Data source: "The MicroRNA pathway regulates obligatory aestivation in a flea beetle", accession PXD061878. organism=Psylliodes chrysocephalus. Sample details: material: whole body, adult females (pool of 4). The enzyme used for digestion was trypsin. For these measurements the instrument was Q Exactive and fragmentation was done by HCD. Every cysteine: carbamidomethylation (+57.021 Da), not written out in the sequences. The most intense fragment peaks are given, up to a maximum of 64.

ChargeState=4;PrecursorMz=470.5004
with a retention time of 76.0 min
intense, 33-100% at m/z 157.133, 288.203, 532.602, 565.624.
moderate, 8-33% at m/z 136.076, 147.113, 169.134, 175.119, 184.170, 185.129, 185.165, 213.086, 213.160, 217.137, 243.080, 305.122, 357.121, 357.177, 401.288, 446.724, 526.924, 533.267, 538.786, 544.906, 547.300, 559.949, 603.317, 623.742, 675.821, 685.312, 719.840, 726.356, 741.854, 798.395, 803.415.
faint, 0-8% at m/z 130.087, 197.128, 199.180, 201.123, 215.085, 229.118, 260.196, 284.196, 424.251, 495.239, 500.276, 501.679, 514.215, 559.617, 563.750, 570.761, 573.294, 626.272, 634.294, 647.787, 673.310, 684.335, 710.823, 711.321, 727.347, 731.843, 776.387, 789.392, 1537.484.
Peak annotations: 157.133 = a2; 175.119 = y1; 185.129 = b2; 284.196 = b3; 288.203 = y2; 401.288 = y3; 514.215 = y8++; 570.761 = y9++; 626.272 = y10-NH3++; 685.312 = y11++; 741.854 = y12++; 789.392 = y13-H2O++; 798.395 = y13++; 803.415 = y6
Leading candidate: ALVLLTQLADCNQLLR plus a calcium ion in place of two protons (+37.947 Da), site not determined - fairly confident